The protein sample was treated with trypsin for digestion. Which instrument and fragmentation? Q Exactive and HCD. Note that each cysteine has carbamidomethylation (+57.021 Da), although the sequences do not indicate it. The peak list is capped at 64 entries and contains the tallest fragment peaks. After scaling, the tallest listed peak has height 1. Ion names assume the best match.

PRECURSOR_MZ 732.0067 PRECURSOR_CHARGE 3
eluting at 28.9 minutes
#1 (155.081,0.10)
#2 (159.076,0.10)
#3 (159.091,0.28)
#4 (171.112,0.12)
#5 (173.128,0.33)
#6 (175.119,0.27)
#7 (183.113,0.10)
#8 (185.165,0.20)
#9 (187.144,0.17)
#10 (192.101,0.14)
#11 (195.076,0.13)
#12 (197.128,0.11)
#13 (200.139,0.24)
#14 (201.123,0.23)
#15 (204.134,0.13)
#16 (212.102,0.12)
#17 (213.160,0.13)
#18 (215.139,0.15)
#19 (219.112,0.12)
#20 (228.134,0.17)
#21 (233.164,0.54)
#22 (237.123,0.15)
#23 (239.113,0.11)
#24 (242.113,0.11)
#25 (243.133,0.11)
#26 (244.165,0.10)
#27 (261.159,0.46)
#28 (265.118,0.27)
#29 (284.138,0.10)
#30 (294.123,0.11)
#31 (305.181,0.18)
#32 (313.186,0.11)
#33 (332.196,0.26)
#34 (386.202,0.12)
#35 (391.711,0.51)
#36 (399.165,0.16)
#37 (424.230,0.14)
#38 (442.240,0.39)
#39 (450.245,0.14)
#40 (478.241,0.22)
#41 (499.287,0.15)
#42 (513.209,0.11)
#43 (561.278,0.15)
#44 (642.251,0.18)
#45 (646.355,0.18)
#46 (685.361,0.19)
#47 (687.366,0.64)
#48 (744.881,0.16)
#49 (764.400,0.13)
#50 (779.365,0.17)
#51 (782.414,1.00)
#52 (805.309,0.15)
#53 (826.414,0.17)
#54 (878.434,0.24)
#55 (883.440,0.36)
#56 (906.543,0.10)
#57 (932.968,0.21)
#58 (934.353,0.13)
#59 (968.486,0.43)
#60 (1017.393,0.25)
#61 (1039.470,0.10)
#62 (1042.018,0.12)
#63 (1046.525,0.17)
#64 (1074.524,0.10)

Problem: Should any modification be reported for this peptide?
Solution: No.

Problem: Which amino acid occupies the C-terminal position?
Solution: The residue is lysine (K).

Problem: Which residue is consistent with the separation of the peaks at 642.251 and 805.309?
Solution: The spacing comes out at 163.058. That corresponds to tyrosine (Y), residue mass 163.063.

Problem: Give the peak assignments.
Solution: 159.091: imm(W), 195.076: b2-NH3, 204.134: y2, 212.102: b2, 242.113: internal PGS, 305.181: y3, 391.711: y8^2, 399.165: internal PWD, 424.230: y4-H2O, 442.240: y4, 478.241: internal PGSVH, 513.209: b4, 642.251: b5, 685.361: y7, 764.400: y8-H2O, 782.414: y8, 805.309: b6, 934.353: b7, 1017.393: b8-H2O, 1046.525: y10

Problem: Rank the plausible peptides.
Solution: {"NPWDEYETIYTPGSVHTGK": "98%"}

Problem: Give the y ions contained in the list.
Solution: y2, y3, y4, y7, y8 and y10.